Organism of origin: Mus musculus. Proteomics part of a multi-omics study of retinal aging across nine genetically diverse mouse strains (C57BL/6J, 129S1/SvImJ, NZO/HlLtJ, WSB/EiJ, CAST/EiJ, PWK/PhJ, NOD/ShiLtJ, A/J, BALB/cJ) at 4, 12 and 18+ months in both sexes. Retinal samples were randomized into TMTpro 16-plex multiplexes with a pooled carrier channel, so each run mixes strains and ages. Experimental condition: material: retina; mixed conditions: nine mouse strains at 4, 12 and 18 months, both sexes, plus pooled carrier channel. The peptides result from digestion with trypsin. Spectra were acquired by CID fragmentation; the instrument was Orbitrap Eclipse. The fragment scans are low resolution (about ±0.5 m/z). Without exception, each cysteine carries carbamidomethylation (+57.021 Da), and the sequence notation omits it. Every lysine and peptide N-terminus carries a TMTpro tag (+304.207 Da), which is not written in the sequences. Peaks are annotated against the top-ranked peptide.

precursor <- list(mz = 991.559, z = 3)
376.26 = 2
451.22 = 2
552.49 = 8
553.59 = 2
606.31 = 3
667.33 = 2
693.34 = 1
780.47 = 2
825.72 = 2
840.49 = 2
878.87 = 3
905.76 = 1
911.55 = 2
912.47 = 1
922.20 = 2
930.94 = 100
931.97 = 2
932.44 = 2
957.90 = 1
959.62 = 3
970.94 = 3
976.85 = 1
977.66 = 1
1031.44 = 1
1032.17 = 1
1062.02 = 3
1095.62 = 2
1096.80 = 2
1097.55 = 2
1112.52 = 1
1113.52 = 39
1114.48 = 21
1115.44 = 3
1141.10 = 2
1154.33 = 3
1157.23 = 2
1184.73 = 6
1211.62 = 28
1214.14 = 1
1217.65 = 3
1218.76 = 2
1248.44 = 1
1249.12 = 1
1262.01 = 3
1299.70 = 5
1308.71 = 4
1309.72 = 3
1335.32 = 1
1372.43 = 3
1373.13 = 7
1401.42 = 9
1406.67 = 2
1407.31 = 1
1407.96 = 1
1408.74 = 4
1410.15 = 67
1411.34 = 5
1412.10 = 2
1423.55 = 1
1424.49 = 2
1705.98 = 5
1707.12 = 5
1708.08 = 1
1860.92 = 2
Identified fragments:
y2	552.49
y9	1217.65
y14++	930.94
y18++	1141.10
y21++	1299.70
b3	606.31
b5	840.49
b8	1113.52
b20++	1211.62
b21++	1262.01
y6-H2O	932.44
b8-H2O	1095.62
y2 isotope	553.59
b8-H2O isotope	1096.80
b8 isotope	1114.48
y9 isotope	1218.76
Proposed sequence: ATESFASDPILYRPVAVALDTK - very high, 99%
Mods: only the fixed ones
Theoretical neutral mass: 2971.6516 Da
Explained intensity: 55%
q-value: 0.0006
From protein: Pyruvate kinase PKM (Pkm, P52480)
Protein positions: 94-115
Organism: Mus musculus
Measured neutral mass: 2971.655 Da
Order taken from the database: T2-E3, A6-D8, P9-R13, P14-D20